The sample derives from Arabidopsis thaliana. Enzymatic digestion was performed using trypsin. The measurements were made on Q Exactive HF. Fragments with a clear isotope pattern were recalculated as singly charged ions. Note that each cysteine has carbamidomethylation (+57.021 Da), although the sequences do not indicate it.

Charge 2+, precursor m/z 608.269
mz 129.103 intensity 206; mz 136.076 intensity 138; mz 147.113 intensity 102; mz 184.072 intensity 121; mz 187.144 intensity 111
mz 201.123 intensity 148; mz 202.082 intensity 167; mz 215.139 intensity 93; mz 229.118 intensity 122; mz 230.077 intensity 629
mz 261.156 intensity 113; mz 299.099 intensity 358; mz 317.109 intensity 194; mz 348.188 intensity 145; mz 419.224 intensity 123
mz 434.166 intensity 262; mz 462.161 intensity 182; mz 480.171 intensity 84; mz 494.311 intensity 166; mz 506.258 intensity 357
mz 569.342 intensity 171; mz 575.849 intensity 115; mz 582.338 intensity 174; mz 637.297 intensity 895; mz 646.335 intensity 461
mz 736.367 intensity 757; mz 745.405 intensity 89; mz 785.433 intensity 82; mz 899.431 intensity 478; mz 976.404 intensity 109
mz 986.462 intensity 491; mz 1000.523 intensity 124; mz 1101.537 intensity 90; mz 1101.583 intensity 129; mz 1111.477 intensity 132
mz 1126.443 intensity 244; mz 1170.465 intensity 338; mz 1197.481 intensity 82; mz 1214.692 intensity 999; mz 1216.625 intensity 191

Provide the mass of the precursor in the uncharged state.
Mass (neutral) 1214.523 Da, computed as (m/z − 1.00728) × 2.

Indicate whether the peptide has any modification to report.
Nope.

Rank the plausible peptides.
  NDSYVMSASGGK: 0.99

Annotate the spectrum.
| m/z | ion |
|---|---|
| 129.103 | y1-H2O |
| 136.076 | Imm-Y |
| 147.113 | y1 |
| 202.082 | a2 |
| 230.077 | b2 |
| 261.156 | y3 |
| 299.099 | b3-H2O |
| 317.109 | b3 |
| 348.188 | y4 |
| 419.224 | y5 |
| 462.161 | b4-H2O |
| 480.171 | b4 |
| 506.258 | y6 |
| 637.297 | y7 |
| 736.367 | y8 |
| 899.431 | y9 |
| 986.462 | y10 |

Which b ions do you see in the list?
b2, b3 and b4.

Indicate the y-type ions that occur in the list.
y1, y3, y4, y5, y6, y7, y8, y9 and y10.